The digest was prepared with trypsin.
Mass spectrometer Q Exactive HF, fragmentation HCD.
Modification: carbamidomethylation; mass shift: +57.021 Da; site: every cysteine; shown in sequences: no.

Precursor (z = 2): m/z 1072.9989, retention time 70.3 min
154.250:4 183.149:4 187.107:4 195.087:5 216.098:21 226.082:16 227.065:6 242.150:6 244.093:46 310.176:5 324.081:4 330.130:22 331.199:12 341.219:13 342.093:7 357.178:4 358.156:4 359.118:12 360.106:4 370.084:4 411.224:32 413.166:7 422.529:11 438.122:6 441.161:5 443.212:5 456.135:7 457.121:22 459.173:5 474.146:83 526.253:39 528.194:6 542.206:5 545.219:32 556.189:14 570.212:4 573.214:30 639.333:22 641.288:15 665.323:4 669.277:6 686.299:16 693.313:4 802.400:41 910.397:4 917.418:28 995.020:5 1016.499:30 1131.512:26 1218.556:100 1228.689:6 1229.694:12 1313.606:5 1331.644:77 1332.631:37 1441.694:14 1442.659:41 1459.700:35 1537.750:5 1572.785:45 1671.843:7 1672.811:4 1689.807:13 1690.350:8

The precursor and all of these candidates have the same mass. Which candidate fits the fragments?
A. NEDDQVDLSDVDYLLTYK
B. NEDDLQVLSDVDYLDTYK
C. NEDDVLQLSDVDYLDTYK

C, sequence NEDDVLQLSDVDYLDTYK. Totals of matched b and y ions: 6 for A, 14 for B and 18 for C.

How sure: 0.99
Fragment ions:
* 216.098 = a2
* 226.082 = b2-H2O
* 227.065 = b2-NH3
* 242.150 = internal LQ
* 244.093 = b2
* 310.176 = y2
* 330.130 = internal DDV
* 341.219 = internal VLQ
* 342.093 = b3-NH3
* 359.118 = b3
* 360.106 = internal EDD
* 411.224 = y3
* 443.212 = internal DDVL
* 456.135 = b4-H2O
* 457.121 = b4-NH3
* 459.173 = internal EDDV
* 474.146 = b4
* 526.253 = y4
* 545.219 = a5
* 556.189 = b5-NH3
* 573.214 = b5
* 639.333 = y5
* 669.277 = b6-NH3
* 686.299 = b6
* 802.400 = y6
* 917.418 = y7
* 1016.499 = y8
* 1131.512 = y9
* 1218.556 = y10
* 1313.606 = y11-H2O
* 1331.644 = y11
* 1441.694 = y12-H2O
* 1442.659 = y12-NH3
* 1459.700 = y12
* 1572.785 = y13
* 1671.843 = y14